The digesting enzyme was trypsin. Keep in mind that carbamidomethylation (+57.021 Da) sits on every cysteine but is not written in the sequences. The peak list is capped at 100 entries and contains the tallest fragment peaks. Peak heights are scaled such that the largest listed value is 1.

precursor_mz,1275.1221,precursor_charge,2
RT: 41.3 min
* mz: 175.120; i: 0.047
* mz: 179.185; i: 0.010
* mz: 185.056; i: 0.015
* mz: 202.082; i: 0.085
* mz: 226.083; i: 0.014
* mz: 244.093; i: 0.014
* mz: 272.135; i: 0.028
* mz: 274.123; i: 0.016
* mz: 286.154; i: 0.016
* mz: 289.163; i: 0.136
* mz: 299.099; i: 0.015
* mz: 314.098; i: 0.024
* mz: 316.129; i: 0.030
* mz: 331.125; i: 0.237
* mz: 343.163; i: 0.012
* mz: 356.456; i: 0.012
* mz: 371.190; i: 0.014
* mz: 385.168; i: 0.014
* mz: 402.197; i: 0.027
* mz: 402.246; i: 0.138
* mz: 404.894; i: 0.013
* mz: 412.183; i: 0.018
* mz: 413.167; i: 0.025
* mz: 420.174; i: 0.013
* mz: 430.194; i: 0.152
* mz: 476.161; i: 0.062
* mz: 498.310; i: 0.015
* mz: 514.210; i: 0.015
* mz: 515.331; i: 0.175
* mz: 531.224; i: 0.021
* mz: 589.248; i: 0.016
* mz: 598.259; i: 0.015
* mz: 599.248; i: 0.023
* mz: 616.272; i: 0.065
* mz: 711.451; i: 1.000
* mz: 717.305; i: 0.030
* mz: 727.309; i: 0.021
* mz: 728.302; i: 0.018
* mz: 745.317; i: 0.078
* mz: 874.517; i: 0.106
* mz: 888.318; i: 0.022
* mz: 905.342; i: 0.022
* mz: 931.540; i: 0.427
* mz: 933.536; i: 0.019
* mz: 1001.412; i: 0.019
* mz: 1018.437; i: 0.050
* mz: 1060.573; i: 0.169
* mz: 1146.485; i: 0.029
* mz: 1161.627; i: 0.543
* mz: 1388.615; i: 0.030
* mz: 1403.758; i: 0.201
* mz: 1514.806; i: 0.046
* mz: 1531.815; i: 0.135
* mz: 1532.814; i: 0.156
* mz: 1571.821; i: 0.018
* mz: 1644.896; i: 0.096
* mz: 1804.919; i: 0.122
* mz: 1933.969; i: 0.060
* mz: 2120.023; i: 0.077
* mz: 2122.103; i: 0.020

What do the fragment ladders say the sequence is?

A neutral mass of 2548.230 Da follows from the precursor at m/z 1275.1221 with charge 2+.

y series, read from the C-terminus, beginning at water plus a proton (19.018):
y1 175.120: +156.102 = R
y2 289.163: +114.043 = N
y3 402.246: +113.083 = L/I
y4 515.331: +113.085 = L/I
y6 711.451: +196.120 = a gap, perhaps P + V
y7 874.517: +163.066 = Y
y8 931.540: +57.023 = G
y9 1060.573: +129.033 = E
y10 1161.627: +101.054 = T
y12 1403.758: +242.131 = a gap, perhaps E + L/I, or K + N
y13 1531.815: +128.057 = Q
y14 1644.896: +113.081 = L/I
y15 1804.919: +160.023 = C(+57.02)
y16 1933.969: +129.050 = E
What is left from the last y ion to MH+: 615.27 = residues not identified by this step

Series: b; read from: N-terminus; start: a proton (1.007):
b2 202.082: +201.075 = a gap, perhaps N + S
b3 331.125: +129.043 = E
b4 430.194: +99.069 = V
b5 616.272: +186.078 = W
b6 745.317: +129.045 = E
b7 905.342: +160.025 = C(+57.02)
b8 1018.437: +113.095 = L/I
b9 1146.485: +128.048 = Q
b11 1388.615: +242.130 = a gap, perhaps E + L/I, or K + N

So far the sequence reads [201.075]EVWECLQ[242.130]TEGY[196.120]LLNR, with masses in place of the unread parts. I and L are not distinguished.

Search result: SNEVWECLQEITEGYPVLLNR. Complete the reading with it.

SN weighs 201.075, for the gap of 201.075.
EI weighs 242.127, for the gap of 242.130.
PV weighs 196.121, for the gap of 196.120.
Its calculated mass is 2548.227 Da, and the precursor gives 2548.230.

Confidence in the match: 99%
Annotation: [(711.451, "y6+"), (1161.627, "y10+"), (931.540, "y8+"), (331.125, "b3+"), (1403.758, "y12+"), (515.331, "y4+"), (1060.573, "y9+"), (1532.814, "y13+ M+1"), (430.194, "b4+"), (402.246, "y3+"), (289.163, "y2+"), (1531.815, "y13+"), (1804.919, "y15+"), (874.517, "y7+"), (1644.896, "y14+"), (202.082, "b2+"), (745.317, "b6+"), (616.272, "b5+"), (476.161, "internal WEC"), (1933.969, "y16+"), (1018.437, "b8+"), (175.120, "y1+"), (1388.615, "b11+"), (316.129, "internal WE"), (1146.485, "b9+"), (272.135, "y2-NH3+"), (402.197, "a4+"), (413.167, "b4-NH3+"), (314.098, "b3-NH3+"), (599.248, "b5-NH3+"), (905.342, "b7+"), (888.318, "b7-NH3+"), (727.309, "b6-H2O+"), (531.224, "internal ECLQ"), (1001.412, "b8-NH3+"), (412.183, "b4-H2O+"), (589.248, "internal WECL"), (286.154, "internal VW"), (274.123, "internal CL"), (598.259, "b5-H2O+"), (498.310, "y4-NH3+"), (185.056, "b2-NH3+"), (371.190, "internal LQE"), (244.093, "internal NE"), (226.083, "internal NE-H2O"), (343.163, "internal NEV")]